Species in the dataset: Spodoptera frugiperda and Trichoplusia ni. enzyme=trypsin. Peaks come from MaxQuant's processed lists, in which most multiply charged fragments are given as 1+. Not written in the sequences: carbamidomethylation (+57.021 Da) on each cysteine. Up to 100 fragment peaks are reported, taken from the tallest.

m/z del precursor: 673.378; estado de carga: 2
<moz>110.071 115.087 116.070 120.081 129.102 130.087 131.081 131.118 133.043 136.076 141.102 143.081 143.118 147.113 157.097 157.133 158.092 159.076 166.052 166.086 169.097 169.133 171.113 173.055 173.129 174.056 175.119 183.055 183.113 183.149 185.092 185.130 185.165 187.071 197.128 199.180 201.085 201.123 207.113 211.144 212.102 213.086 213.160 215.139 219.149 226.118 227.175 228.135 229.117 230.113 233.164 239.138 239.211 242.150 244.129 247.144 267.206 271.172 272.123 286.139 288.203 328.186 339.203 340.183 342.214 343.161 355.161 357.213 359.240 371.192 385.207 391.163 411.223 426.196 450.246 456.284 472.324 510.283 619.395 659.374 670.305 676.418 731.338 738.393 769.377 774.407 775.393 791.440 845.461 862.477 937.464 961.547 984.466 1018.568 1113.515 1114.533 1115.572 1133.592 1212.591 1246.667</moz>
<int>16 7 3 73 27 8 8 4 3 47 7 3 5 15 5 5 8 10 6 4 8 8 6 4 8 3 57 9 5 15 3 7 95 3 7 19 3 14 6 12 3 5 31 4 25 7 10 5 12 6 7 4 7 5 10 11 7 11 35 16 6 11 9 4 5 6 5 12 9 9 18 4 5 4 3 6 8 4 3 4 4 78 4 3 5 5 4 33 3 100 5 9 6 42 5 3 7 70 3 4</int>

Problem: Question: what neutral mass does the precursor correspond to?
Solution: A neutral mass of 1344.741 Da follows from (m/z − 1.00728) × 2.

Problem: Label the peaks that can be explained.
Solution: 175.12 y1+ | 288.20 y2+ | 359.24 y3+ | 472.32 y4+ | 619.40 y5+ | 676.42 y6+ | 791.44 y7+ | 862.48 y8+ | 961.55 y9+ | 1018.57 y10+ | 1133.59 y11+ | 1246.67 y12+ | 213.16 b2+ | 328.19 b3+ | 385.21 b4+ | 158.09 y1-NH3+ | 342.21 y3-NH3+ | 774.41 y7-NH3+ | 185.17 a2+ | 357.21 a4+ | 129.10 int. GV-CO | 143.12 int. VA-CO | 157.10 int. GV | 157.13 int. IA-CO | 159.08 int. AD-CO | 171.11 int. VA | 173.06 int. DG | 185.13 int. IA | 187.07 int. AD | 201.12 int. LD-CO | 228.14 int. GVA | 229.12 int. LD | 272.12 int. DGV | 286.14 int. LDG | 343.16 int. DGVA | 391.16 int. ADGF | 120.08 Imm-F

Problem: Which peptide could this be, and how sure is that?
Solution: VLDGVADGFIALR (high)